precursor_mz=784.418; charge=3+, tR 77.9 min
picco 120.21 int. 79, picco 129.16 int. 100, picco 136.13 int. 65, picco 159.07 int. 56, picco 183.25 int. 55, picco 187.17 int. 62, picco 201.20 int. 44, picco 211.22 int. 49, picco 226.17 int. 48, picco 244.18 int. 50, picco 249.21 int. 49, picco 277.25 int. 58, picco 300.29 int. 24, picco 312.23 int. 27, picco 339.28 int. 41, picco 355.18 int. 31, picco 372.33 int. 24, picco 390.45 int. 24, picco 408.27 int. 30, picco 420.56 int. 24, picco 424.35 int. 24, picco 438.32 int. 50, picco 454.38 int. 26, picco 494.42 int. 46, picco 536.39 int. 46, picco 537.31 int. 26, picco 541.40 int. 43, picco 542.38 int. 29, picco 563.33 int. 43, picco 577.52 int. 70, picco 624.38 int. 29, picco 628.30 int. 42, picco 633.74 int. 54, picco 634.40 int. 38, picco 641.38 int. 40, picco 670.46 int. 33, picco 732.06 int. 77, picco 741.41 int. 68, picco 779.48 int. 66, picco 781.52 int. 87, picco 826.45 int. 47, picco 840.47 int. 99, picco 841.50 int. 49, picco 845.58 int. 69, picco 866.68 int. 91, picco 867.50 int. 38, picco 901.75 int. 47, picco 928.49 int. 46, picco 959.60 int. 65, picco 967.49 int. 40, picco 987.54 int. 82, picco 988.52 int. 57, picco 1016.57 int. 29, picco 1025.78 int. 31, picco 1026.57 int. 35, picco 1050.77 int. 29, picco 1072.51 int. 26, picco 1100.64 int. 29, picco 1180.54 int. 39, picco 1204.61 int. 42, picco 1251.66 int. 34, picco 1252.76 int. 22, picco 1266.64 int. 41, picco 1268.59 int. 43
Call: ERNDLIVFLADQSAPYFKPK - high, 90%
Modifications: none
Chemical formula: C109H167N27O31
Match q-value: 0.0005
Protein: T-cell immunomodulatory protein (Itfg1, Q99KW9)
Order not fixed by the main ion series: E1-L5, D11-A14, P15-F17, P19-K20
Fragment assignments:
ion	m/z
y2	244.18
y3	372.33
y6	779.48
y6++	390.45
y10	1180.54
y11	1251.66
b5	628.30
b6	741.41
b7	840.47
b7++	420.56
b8	987.54
b8++	494.42
b9	1100.64
y1-H2O	129.16
y2-H2O	226.17
Imm-F	120.21
Imm-Y	136.13
b7 M+1	841.50
b8 M+1	988.52
y11 M+1	1252.76

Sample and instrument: The sample originates from Mus musculus. The study maps proteins that bind the glutamate receptor delta-1 (GluD1) at developing synapses, to explain how it organises inhibitory synapses. GluD1 was immunoprecipitated from synaptic membrane fractions of postnatal day 15 mouse brains in three independent replicates, each compared with a control pull-down using total rabbit IgG. Recorded for this sample: strain: Swiss; material: brain synaptic membrane fraction; time: postnatal day 15; extract: immunoprecipitation, on-bead tryptic digest. The digest was prepared with trypsin. Acquisition details: instrument Orbitrap Fusion Lumos, fragmentation HCD. MS2 resolution: low (0.5 m/z tolerance).